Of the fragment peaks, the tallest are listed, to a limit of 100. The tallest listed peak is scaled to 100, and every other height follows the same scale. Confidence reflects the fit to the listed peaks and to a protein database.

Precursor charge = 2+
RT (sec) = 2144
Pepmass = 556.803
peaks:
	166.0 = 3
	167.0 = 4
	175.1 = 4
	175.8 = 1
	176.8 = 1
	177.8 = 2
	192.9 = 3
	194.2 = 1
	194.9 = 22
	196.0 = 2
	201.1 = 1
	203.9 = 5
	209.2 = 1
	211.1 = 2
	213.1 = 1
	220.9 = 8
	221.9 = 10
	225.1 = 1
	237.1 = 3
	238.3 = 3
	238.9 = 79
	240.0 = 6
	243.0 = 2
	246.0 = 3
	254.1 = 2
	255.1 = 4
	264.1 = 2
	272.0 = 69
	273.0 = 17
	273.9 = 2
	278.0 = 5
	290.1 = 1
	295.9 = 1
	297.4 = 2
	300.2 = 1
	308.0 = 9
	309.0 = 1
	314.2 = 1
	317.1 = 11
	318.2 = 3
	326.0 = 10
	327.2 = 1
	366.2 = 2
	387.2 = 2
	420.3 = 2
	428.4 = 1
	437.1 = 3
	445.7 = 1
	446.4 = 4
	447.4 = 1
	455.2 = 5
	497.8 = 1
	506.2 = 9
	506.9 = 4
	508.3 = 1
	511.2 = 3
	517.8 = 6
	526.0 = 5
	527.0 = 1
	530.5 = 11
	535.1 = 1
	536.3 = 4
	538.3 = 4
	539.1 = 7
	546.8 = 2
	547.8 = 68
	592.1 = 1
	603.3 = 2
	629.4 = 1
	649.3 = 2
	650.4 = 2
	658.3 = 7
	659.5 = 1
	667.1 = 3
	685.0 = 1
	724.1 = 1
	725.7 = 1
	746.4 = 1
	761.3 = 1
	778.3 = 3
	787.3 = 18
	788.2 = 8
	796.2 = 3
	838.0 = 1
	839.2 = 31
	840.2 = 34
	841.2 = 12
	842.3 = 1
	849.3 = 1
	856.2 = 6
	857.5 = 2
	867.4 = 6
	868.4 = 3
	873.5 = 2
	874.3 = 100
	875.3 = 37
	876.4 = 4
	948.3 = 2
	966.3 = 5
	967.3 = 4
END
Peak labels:
- y(2), 246.0
- y(3), 317.1
- y(6), 658.3
- y(7), 787.3
- y(8), 874.3
- y(9)^2+, 506.2
- b(2), 238.9
- b(3), 326.0
- b(4), 455.2
- b(7), 796.2
- b(8), 867.4
- b(3)-18, 308.0
- b(4)-18, 437.1
- b(7)-18, 778.3
- b(9)-18, 948.3
- prec-18^2+, 547.8
- y(6) M+1, 659.5
- y(7) M+1, 788.2
- b(8) M+1, 868.4
- y(8) M+1, 875.3
Likeliest peptide: THSEVLEAVK (99%)
Modifications: none | Elemental formula: C48H81N13O17 | Calculated mass: 1111.5873 Da | Explained intensity: 50% | Cleavages seen: 6 of 9 | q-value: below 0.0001 | Source protein: Tellurite methyltransferase (tehB, P25397) | Taxon: Escherichia coli | Neutral mass: 1111.591 Da

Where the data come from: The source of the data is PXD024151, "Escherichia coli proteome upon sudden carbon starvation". The sample was taken from Escherichia coli. Experimental condition: material: cells. Protein digestion was performed with trypsin. Fragment spectra were generated by CID and measured on LTQ Orbitrap Elite. Fragment m/z values are accurate only to about 0.5.